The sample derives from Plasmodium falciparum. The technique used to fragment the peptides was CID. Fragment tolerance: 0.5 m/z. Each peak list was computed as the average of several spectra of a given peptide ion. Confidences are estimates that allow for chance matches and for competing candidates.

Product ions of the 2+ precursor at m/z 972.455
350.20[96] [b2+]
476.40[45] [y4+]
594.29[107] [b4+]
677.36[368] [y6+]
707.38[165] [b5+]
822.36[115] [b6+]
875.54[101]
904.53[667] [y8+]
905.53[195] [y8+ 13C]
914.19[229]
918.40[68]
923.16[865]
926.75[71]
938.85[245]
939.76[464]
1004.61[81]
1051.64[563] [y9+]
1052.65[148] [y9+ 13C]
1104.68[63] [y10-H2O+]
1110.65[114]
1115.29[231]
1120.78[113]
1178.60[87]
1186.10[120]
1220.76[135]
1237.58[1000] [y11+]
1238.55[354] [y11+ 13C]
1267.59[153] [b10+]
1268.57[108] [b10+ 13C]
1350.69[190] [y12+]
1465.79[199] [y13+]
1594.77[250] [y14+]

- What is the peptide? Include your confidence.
  YWEDIDAFNLSNELSK
Confidence in the match: firm

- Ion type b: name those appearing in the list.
  b2, b4, b5, b6 and b10.